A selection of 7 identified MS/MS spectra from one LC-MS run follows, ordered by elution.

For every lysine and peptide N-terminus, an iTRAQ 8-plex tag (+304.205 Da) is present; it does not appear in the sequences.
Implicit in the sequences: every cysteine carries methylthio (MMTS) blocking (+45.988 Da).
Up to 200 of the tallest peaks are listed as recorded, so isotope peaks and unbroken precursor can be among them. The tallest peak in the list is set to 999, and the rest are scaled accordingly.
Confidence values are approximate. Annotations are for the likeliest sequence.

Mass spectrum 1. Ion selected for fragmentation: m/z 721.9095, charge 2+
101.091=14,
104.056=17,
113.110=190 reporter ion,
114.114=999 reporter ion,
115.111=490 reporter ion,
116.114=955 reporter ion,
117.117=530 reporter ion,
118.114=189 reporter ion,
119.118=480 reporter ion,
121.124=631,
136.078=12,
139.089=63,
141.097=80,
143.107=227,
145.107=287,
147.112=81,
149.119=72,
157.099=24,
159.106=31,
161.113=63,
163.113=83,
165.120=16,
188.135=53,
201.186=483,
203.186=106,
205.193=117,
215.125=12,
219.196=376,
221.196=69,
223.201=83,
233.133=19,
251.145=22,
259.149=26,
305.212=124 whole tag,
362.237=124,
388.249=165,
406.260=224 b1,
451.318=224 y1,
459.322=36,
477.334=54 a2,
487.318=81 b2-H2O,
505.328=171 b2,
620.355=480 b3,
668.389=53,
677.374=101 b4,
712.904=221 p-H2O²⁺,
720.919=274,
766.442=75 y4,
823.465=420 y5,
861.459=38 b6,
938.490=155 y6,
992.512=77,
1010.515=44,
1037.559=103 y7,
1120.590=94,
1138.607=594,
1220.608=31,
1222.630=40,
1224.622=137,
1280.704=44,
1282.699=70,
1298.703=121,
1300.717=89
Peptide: TVDGPSMK (firm, 99%)

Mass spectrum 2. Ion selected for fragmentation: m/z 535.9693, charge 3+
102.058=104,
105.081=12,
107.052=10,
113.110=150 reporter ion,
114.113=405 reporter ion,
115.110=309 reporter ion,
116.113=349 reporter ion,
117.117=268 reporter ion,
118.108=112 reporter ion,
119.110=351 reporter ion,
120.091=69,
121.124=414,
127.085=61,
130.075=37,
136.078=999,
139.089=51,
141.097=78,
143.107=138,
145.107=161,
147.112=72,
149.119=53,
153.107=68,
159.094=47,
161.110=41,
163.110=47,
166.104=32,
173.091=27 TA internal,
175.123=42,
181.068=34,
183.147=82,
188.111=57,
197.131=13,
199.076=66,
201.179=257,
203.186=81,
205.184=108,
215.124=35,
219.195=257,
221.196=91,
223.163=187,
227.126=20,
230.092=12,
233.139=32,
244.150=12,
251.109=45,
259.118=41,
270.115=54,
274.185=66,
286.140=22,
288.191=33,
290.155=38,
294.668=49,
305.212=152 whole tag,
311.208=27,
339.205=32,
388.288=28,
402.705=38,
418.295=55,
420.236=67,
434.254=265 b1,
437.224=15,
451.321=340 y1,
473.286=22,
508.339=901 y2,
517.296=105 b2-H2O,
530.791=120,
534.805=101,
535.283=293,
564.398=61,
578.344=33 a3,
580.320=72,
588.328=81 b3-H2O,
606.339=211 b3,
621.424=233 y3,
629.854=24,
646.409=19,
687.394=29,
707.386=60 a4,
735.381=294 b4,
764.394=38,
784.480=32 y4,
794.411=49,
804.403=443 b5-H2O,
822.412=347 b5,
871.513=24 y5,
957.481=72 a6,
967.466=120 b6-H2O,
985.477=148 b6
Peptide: ETAESYLGK (firm, 99%)

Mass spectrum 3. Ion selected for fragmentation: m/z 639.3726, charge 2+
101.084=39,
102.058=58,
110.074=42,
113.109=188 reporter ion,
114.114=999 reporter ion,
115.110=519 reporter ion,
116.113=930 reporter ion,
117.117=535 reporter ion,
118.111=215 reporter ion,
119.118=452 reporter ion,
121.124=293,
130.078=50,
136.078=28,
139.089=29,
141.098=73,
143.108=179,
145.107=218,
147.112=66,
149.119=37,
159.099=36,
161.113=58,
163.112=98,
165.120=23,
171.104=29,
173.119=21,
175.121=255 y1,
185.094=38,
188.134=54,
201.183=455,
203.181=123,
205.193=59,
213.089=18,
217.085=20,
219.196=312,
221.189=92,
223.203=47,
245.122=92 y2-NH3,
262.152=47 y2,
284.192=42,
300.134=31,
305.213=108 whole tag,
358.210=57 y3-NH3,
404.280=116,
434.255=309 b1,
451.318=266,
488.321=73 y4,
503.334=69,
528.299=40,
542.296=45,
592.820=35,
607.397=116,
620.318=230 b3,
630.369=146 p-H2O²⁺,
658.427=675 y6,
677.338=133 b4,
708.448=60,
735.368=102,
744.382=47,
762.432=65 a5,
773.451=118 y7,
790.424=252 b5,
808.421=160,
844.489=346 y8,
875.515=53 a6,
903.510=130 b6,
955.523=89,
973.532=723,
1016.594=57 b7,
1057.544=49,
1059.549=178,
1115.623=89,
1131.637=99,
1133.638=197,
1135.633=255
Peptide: EADGIILSR (firm, 99%)

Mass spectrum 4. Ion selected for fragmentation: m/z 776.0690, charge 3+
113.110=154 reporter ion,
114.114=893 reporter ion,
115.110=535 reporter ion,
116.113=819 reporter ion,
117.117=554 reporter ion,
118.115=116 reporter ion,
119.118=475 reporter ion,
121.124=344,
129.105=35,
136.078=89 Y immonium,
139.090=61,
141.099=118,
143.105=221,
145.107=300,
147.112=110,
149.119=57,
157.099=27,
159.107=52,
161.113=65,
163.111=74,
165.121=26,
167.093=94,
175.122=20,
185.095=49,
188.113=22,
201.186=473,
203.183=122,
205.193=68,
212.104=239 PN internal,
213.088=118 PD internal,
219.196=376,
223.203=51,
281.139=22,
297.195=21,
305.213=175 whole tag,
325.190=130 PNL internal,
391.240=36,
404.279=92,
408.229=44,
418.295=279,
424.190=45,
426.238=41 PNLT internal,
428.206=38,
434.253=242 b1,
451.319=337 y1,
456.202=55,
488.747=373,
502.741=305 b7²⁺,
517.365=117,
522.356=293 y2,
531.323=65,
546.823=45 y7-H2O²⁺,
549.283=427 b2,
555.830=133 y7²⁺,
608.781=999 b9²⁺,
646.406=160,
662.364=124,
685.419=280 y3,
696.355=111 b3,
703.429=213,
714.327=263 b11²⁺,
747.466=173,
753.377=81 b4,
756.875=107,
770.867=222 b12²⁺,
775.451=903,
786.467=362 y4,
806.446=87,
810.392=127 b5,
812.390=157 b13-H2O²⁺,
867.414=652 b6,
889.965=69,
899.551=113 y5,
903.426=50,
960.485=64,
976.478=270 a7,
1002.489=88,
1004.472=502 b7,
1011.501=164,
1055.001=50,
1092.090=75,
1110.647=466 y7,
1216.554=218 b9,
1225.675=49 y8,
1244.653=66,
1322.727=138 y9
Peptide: EDFGGGHPDPNLTYAK (firm, 99%)

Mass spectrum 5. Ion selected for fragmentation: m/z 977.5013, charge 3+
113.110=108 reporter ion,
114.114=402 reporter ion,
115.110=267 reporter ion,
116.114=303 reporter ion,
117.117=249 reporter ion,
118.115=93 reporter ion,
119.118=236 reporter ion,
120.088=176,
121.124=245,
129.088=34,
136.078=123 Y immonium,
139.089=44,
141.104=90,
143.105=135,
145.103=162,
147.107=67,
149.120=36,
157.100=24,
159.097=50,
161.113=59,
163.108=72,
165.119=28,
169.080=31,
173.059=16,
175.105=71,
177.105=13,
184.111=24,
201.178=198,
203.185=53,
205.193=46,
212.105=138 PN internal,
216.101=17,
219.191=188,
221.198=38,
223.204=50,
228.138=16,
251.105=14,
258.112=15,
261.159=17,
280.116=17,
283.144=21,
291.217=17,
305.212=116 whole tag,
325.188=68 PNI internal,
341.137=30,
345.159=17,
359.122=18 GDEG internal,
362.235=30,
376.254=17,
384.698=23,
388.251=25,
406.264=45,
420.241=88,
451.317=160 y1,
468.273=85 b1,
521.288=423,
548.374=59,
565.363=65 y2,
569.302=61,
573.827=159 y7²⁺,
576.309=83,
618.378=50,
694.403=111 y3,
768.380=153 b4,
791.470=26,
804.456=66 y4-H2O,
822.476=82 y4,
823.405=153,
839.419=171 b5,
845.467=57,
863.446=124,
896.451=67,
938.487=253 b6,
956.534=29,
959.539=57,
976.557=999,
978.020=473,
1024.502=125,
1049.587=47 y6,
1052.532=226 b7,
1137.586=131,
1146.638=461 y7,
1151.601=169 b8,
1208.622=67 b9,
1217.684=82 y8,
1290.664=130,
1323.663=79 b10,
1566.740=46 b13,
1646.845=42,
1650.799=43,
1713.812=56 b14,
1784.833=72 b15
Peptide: YGQDAVNVGDEGGFAPNIQENK (firm, 99%)

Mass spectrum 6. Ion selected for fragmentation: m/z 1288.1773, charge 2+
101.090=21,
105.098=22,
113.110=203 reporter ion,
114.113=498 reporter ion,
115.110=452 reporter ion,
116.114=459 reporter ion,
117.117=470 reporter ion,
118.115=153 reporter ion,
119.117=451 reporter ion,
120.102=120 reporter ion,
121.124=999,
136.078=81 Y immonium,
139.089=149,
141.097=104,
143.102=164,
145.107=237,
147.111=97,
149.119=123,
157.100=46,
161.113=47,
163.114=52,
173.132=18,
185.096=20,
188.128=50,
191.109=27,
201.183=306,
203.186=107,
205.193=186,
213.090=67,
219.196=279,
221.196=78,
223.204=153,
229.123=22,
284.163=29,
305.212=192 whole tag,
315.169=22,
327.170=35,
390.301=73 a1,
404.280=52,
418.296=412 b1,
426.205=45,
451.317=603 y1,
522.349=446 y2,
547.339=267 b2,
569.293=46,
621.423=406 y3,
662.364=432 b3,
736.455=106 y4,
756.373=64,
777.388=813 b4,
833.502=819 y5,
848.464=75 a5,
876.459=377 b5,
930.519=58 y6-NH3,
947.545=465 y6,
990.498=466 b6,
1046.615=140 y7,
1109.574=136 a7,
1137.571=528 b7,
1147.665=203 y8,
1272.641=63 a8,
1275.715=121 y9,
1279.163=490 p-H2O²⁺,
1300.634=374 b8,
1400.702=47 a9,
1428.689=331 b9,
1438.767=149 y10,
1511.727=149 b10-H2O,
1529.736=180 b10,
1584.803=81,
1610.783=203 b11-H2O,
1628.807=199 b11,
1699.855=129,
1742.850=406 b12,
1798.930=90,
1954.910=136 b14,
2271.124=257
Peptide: LEDDVNFYQTVNPDVAK (firm, 99%)

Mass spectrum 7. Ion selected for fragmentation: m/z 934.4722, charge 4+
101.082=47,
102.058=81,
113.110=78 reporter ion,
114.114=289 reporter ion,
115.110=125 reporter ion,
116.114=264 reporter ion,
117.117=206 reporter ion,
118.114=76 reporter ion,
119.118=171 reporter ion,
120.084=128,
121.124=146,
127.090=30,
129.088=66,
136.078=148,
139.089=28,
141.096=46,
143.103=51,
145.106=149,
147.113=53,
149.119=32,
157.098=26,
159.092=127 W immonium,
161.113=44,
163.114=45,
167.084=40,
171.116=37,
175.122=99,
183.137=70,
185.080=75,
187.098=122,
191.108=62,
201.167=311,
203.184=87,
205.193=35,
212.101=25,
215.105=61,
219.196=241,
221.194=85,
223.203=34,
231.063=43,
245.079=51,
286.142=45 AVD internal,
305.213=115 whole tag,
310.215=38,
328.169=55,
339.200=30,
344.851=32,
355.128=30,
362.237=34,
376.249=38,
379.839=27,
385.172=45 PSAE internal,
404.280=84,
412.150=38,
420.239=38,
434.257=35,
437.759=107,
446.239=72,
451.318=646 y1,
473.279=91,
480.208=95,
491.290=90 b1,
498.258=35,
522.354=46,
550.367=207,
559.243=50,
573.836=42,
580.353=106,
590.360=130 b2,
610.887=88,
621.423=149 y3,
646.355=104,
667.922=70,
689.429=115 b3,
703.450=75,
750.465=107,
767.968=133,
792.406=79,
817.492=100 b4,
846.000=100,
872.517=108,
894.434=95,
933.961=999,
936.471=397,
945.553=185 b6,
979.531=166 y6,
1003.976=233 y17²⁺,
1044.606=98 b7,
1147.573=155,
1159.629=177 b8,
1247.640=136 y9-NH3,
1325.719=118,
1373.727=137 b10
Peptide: WVVQGAVDVDIGANPSAEGGEDEGVDDQAVK (good, 90%)

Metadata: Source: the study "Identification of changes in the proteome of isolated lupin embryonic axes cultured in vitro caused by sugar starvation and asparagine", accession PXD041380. Species in the dataset: Lupinus albus and Lupinus mutabilis. Sample conditions: material: embryonic axes; time: 96 h in vitro culture; medium: Heller medium. The peptides come from proteins digested with trypsin. These spectra were measured on Q Exactive.